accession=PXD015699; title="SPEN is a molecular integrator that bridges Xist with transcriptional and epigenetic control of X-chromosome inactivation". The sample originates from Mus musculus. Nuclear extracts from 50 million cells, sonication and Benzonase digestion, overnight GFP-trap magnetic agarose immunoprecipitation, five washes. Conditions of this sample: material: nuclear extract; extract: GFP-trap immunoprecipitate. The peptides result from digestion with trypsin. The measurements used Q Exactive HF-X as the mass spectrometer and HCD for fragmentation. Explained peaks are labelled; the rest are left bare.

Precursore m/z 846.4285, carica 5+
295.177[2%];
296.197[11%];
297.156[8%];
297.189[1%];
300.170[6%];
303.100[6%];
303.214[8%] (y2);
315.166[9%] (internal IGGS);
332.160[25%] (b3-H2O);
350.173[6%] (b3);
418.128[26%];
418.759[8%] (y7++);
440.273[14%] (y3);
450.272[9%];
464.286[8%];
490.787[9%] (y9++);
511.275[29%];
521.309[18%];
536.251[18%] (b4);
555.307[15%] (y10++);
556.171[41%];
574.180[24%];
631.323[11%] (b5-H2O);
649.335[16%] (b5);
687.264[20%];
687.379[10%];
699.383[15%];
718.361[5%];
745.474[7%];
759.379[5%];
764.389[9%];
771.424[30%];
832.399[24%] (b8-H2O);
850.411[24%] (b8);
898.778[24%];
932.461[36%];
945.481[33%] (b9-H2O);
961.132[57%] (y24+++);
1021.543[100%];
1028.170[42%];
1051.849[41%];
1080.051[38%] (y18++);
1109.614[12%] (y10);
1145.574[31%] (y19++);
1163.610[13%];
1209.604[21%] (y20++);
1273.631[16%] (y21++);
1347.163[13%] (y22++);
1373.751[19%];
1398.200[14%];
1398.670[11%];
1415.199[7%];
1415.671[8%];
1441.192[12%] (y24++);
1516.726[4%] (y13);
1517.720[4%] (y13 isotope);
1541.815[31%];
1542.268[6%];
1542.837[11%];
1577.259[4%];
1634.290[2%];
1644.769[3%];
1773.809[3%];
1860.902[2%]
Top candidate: YSVWIGGSILASLSTFQQMWISKQEYDESGPSIVHRK (prob. 90%)
Calculated monoisotopic mass: 4227.1099 Da
Bonds covered: 16 of 36
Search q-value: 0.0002
Observed mass: 4227.106 Da
Order not fixed by the main ion series: Y1-V3, G6-S8, I9-L13, S14-T15, W20-Q24, E25-D27, S29-G30, P31-V34, R36-K37